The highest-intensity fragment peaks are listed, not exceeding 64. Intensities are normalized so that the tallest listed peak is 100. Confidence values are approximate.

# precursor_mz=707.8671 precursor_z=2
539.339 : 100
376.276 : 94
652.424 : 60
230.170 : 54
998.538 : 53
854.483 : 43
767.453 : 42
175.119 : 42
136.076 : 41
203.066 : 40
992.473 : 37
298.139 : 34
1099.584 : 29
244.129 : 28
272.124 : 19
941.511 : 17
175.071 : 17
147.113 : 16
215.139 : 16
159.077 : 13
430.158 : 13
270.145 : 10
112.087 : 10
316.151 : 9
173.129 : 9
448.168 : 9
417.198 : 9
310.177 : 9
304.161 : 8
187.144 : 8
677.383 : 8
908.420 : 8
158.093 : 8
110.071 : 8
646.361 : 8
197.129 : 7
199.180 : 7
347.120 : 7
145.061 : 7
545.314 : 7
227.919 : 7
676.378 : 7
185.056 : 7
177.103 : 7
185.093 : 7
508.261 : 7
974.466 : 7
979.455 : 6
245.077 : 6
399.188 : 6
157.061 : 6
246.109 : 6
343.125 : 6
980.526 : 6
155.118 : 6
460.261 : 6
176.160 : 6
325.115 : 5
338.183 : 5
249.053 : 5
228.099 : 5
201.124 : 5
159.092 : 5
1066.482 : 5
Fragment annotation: [(376.276, "y1"), (539.339, "y2"), (652.424, "y3"), (767.453, "y4"), (854.483, "y5"), (941.511, "y6"), (998.538, "y7"), (1099.584, "y8"), (203.066, "b2"), (316.151, "b3"), (417.198, "b4"), (980.526, "y7-H2O"), (185.056, "b2-H2O"), (298.139, "b3-H2O"), (399.188, "b4-H2O"), (175.071, "a2"), (145.061, "GS internal"), (159.077, "TG internal"), (173.129, "SL-CO internal"), (187.144, "LT-CO internal"), (197.129, "LT-H2O internal"), (201.124, "SL internal"), (215.139, "LT internal"), (228.099, "TGS-H2O internal"), (246.109, "TGS internal"), (347.120, "GSSD internal"), (136.076, "imm. Y"), (230.170, "tag ion")]
Match: DSLTGSSDLYK[+229.1629] - very strong, 99%
Modifications: a TMT 6/10/11-plex tag on K11
Calculated monoisotopic mass: 1413.7190 Da
Error: +0.4 ppm
Explained intensity: 67%
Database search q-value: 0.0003
From protein: Pumilio homolog 1 (PUM1, Q14671)
Position in protein: 708-718
Measured neutral mass: 1413.720 Da
Order not fixed by the main ion series: D1-S2

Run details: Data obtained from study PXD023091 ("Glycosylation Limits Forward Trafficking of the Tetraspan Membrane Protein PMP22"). The sample under study is from Homo sapiens. The digestion used trypsin. MS2 fragmentation method: HCD.